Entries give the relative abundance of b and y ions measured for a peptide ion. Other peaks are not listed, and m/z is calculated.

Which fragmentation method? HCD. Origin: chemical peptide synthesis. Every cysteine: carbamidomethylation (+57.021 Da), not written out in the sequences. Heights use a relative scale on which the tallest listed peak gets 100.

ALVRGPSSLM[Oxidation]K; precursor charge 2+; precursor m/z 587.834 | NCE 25
185.128 16 (b2)
284.197 5 (b3)
294.148 65 (y2)
407.232 13 (y3)
440.298 25 (b4)
441.264 16 (b9²⁺)
446.239 6 (y8²⁺)
494.264 9 (y4)
495.774 13 (y9²⁺)
497.319 7 (b5)
514.781 41 (b10²⁺)
552.316 6 (y10²⁺)
594.372 4 (b6)
678.349 8 (y6)
681.404 13 (b7)
735.371 21 (y7)
768.436 27 (b8)
881.520 100 (b9)
891.472 9 (y8)
990.540 12 (y9)
1028.556 81 (b10)

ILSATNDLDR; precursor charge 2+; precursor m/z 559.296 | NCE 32
175.119 10 (y1)
227.175 21 (b2)
290.146 2 (y2)
314.207 4 (b3)
316.654 1 (y5²⁺)
367.177 1 (y6²⁺)
385.245 1 (b4)
402.696 1 (y7²⁺)
403.230 8 (y3)
446.212 1 (y8²⁺)
486.292 1 (b5)
502.754 1 (y9²⁺)
518.257 4 (y4)
632.300 8 (y5)
733.348 16 (y6)
804.385 14 (y7)
891.417 100 (y8)
1004.501 12 (y9)

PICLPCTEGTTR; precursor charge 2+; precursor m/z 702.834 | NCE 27
175.119 3 (y1)
211.144 14 (b2)
371.175 40 (b3)
434.236 4 (y4)
461.208 7 (y8²⁺)
484.259 16 (b4)
563.278 1 (y5)
597.766 4 (y10²⁺)
664.326 2 (y6)
824.357 3 (y7)
921.409 100 (y8)
1034.494 20 (y9)
1194.524 37 (y10)
1307.608 2 (y11)

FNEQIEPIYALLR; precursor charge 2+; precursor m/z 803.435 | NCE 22
175.119 6 (y1)
262.119 26 (b2)
288.203 7 (y2)
391.161 22 (b3)
401.287 7 (y3)
423.266 2 (y7²⁺)
472.324 9 (y4)
487.787 1 (y8²⁺)
519.220 33 (b4)
544.329 1 (y9²⁺)
608.358 5 (y10²⁺)
632.304 40 (b5)
635.388 10 (y5)
672.880 17 (y11²⁺)
729.901 5 (y12²⁺)
748.472 2 (y6)
761.346 31 (b6)
845.524 100 (y7)
858.399 1 (b7)
971.483 3 (b8)
974.567 97 (y8)
1087.651 41 (y9)
1134.547 3 (b9)
1205.584 2 (b10)
1215.710 18 (y10)
1318.668 2 (b11)
1344.752 10 (y11)
1431.752 1 (b12)

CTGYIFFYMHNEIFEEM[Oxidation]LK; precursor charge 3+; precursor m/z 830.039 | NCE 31
147.113 37 (y1)
260.197 21 (y2)
262.086 78 (b2)
319.107 100 (b3)
333.162 8 (y5²⁺)
407.232 23 (y3)
482.170 42 (b4)
536.275 9 (y4)
653.311 27 (y10²⁺)
665.317 12 (y5)
812.386 50 (y6)
873.897 9 (y13²⁺)
925.470 8 (y7)
947.431 30 (y14²⁺)
1003.973 18 (y15²⁺)
1054.513 28 (y8)
1168.555 25 (y9)
1305.614 27 (y10)
1436.655 11 (y11)